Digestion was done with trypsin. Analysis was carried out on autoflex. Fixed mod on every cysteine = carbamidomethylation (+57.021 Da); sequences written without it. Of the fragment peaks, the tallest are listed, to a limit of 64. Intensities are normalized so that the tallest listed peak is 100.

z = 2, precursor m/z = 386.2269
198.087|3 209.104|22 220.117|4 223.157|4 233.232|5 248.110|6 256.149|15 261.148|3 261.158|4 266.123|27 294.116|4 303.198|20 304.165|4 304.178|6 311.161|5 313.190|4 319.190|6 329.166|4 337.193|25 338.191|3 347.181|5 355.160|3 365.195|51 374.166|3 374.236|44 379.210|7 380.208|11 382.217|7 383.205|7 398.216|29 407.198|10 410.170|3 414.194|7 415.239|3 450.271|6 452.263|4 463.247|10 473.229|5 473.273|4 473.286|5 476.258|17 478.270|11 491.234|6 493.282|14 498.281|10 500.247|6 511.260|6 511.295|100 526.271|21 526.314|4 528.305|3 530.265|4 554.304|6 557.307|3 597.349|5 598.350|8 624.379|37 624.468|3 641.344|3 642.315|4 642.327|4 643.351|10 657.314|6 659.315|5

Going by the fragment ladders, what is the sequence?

The precursor's neutral mass is 770.439 Da, given m/z 386.2269 and charge 2+.

y ladder (C-terminus first), start = water + proton (19.018):
y ion 303.198: +284.180 = possibly K + R (order not shown)
y ion 374.236: +71.038 = A
y ion 511.295: +137.059 = H
y ion 624.379: +113.084 = L/I
Interval from the last y ion to the full peptide (MH+): 147.07 = F

Beginning at a proton (1.007), read the b ions from the N-terminus:
b2 261.158: +260.151 = possibly F + L/I (order not shown)
b3 398.216: +137.058 = H
b ion 526.271: +128.055 = possibly Q, or A + G (order not shown)
Final b -> MH+ less water: 227.16 = possibly K + V (order not shown)

b 526.271 plus y 303.198 differs from the neutral mass plus two protons by 57.02 = G

What the steps support is FLHAG[227.16 Da]; they leave the rest open. L stands for leucine or isoleucine, which have the same mass.

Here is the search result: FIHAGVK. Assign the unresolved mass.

Gap 227.16 -> VK (227.163)
Total: 770.444 Da calculated, 770.439 Da from the precursor.

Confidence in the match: confident
Peak assignments: 256.149 [y5++], 261.158 [b2], 266.123 [int(HAG)], 303.198 [y3], 304.165 [b6-H2O++], 304.178 [y6-NH3++], 374.236 [y4], 380.208 [b3-H2O], 398.216 [b3], 498.281 [a5], 511.295 [y5], 526.271 [b5], 624.379 [y6]